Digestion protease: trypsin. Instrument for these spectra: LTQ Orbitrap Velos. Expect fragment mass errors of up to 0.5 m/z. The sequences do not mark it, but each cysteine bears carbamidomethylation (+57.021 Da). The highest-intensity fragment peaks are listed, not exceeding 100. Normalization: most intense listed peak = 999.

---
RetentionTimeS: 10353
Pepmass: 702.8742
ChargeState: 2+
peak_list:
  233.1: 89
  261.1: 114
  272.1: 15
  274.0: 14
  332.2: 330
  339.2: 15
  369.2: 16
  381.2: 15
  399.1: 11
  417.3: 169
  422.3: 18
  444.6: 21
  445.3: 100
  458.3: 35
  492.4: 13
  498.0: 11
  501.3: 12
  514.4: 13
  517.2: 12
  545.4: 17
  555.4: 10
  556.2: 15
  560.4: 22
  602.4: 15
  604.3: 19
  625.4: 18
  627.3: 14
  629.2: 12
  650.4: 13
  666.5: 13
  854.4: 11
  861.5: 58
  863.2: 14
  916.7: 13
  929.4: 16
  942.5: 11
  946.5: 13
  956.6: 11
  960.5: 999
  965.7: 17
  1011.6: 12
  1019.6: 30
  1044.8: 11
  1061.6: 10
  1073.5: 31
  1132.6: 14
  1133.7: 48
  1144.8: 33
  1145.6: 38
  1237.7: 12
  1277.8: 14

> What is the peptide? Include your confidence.
LFAIPEEFWPR
Confidence in the match: 99%

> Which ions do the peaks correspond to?
mz,ion
960.5,y7
332.2,b3
417.3,a4
261.1,b2
445.3,b4
233.1,a2
1133.7,b9
458.3,y3
1144.8,y9
1073.5,y8

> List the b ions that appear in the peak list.
b2, b3, b4 and b9.

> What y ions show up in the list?
y3, y7, y8 and y9.